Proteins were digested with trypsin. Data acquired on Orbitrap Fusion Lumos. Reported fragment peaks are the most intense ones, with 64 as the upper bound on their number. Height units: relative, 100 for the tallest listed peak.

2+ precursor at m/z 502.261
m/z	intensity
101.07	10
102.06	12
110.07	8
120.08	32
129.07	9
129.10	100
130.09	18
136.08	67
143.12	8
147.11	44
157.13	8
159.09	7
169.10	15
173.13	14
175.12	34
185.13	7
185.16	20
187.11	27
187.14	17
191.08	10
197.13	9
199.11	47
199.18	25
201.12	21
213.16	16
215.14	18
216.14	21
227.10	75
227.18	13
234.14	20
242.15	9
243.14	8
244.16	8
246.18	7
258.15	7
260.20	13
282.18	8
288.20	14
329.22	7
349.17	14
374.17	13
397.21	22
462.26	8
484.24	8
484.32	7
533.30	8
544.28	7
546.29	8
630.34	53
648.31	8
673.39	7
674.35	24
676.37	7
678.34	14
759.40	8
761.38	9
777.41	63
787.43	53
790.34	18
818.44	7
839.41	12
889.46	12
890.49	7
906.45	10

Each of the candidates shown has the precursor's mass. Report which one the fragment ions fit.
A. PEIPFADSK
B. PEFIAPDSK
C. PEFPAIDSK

PEFPAIDSK, option C.

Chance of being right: 0.99
Fragment annotation: 129.10 [y1-H2O], 227.10 [b2], 777.41 [y7], 630.34 [y6], 199.11 [a2], 147.11 [y1], 120.08 [F immonium], 397.21 [int PAID], 216.14 [y2-H2O], 234.14 [y2], 130.09 [y1-NH3], 349.17 [y3], 374.17 [b3], 102.06 [E immonium], 906.45 [y8], 533.30 [y5], 462.26 [y4], 484.24 [int PAIDS], 282.18 [int PAI], 759.40 [y7-H2O], 258.15 [y5-H2O++]